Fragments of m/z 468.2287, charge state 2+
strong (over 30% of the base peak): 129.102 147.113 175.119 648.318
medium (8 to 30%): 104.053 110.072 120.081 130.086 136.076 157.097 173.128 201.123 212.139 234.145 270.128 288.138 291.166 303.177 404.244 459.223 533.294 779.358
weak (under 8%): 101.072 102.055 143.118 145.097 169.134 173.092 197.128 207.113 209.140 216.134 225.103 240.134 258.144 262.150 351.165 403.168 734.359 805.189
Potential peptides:
1. (fo)-KMDELGSK (0.90)
Mods: formylation on the N-terminus
Chemical formula: C38H66N10O15S
Precursor mass error: -0.1 ppm
Share of listed intensity explained: 59%
Bonds covered: 6 of 7
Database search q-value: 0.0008
Source protein: Claudin-11 (Cldn11, Q60771)
Position in protein: 43-50
Taxon: Mus musculus
Assignments: a1 (129.102), y6 (648.318), y1 (147.113), y7 (779.358), y3 (291.166), y1-NH3 (130.086), precursor-H2O^2 (459.223), b2-H2O (270.128), y2 (234.145), imm. M (104.053), y5 (533.294), b1 (157.097), b2 (288.138), y5-H2O^2 (258.144), b3 (403.168), imm. E (102.055), y2-H2O (216.134)

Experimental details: The sample under study is from Mus musculus. Experimental condition: genotype: wild type; material: forebrain; extract: integral membrane fraction (carbonate-extracted); time: adult. Enzyme used for proteolysis: trypsin.